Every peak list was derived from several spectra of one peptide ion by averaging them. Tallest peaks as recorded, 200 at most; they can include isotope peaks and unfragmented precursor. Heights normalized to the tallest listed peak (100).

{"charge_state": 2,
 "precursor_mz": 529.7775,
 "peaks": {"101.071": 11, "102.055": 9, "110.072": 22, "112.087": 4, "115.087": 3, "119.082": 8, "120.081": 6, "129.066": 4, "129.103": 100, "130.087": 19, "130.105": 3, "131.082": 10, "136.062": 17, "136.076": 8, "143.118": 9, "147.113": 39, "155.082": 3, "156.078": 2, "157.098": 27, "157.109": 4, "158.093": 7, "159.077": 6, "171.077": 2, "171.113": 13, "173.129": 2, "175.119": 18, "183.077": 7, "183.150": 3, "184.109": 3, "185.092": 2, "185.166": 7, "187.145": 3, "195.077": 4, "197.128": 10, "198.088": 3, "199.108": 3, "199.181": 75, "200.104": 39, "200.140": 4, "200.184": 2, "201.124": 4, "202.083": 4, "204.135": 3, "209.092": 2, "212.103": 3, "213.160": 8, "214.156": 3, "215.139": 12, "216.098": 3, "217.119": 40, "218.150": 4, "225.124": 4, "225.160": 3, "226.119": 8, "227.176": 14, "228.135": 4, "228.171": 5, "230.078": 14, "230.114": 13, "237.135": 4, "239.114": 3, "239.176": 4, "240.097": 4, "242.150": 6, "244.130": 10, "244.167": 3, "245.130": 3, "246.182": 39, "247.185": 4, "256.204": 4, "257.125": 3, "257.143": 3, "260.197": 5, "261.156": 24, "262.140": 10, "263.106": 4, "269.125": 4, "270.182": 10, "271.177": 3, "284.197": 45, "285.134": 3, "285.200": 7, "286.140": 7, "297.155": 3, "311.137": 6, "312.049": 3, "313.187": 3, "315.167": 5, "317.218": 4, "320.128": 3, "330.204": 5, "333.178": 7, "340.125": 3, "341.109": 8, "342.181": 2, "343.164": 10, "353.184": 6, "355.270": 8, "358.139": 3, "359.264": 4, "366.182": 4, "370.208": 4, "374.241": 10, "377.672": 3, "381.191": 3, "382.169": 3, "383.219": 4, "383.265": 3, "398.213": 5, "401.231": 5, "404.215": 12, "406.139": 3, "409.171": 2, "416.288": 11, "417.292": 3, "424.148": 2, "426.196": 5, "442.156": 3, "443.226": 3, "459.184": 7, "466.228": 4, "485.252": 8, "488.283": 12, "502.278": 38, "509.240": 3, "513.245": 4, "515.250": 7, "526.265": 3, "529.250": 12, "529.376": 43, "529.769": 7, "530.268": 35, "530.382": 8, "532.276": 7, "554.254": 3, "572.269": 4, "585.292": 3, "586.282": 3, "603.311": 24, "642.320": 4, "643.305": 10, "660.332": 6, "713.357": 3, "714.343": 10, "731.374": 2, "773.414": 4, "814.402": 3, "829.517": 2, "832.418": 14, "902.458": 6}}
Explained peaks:
| m/z | ion |
|---|---|
| 147.113 | y1 |
| 262.140 | y2 |
| 333.178 | y3 |
| 404.215 | y4 |
| 532.276 | y5 |
| 660.332 | y6 |
| 773.414 | y7 |
| 902.458 | y8 |
| 157.098 | b2 |
| 286.140 | b3 |
| 130.087 | y1-NH3 |
| 244.130 | y2-H2O |
| 315.167 | y3-H2O |
| 515.250 | y5-NH3 |
| 642.320 | y6-H2O |
| 643.305 | y6-NH3 |
| 129.103 | a2 |
| 370.208 | int LQQ |
| 101.071 | immonium Q |
| 102.055 | immonium E |
| 130.105 | a2 M+1 |
| 245.130 | y2-H2O M+1 |
Ranking: {"GVELQQAADK": "very strong"}
Mods: none
Chemical formula: C44H75N13O17
Theoretical neutral mass: 1057.5404 Da
Species: Escherichia coli

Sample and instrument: The sample derives from Escherichia coli. Fragmentation was done with HCD.